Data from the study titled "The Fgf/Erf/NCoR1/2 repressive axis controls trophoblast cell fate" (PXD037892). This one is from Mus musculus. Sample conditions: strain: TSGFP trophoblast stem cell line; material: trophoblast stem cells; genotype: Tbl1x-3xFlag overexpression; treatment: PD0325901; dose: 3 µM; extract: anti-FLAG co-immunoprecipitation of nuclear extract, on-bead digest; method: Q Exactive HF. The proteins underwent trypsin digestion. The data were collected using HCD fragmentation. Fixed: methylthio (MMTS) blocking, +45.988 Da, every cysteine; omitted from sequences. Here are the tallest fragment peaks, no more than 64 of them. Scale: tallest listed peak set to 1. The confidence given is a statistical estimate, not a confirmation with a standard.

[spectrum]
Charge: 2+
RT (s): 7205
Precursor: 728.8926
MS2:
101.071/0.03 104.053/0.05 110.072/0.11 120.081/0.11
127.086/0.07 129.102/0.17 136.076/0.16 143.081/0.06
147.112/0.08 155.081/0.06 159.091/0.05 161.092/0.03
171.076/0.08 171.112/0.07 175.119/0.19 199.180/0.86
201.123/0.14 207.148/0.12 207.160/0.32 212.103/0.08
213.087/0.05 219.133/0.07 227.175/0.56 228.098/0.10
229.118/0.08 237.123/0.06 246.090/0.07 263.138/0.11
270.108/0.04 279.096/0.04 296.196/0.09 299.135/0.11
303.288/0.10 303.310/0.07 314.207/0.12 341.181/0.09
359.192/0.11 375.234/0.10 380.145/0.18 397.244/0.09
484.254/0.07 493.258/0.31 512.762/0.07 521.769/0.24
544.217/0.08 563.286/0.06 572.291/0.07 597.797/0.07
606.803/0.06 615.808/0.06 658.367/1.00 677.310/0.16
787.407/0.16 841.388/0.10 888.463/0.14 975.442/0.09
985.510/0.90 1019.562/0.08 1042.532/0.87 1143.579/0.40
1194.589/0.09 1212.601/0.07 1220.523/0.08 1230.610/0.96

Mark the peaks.
m/z 127.09: GP-CO internal
m/z 155.08: GP internal
m/z 159.09: Imm-W
m/z 175.12: y1
m/z 199.18: a2
m/z 201.12: LS internal
m/z 227.18: b2
m/z 296.20: b3-H2O
m/z 314.21: b3
m/z 359.19: LSTG internal
m/z 375.23: y3
m/z 397.24: b4-H2O
m/z 484.25: y8-H2O++
m/z 493.26: y8++
m/z 512.76: y9-H2O++
m/z 521.77: y9++
m/z 563.29: y10-H2O++
m/z 572.29: y10++
m/z 606.80: y11-H2O++
m/z 615.81: y11++
m/z 658.37: y5
m/z 787.41: y6
m/z 888.46: y7
m/z 985.51: y8
m/z 1042.53: y9
m/z 1143.58: y10
m/z 1212.60: y11-H2O
m/z 1230.61: y11

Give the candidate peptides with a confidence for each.
- LLSTGPTEPWSIR [99%]

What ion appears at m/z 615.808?
m/z 615.808 corresponds to y11++, i.e. the last 11 residues (STGPTEPWSIR), charge 2+.

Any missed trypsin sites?
Missed cleavages: none.

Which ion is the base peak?
The identity of the m/z 658.367 peak is y5: the last 5 residues (PWSIR), charge 1+.

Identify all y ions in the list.
y1, y3, y5, y6, y7, y8, y9, y10 and y11.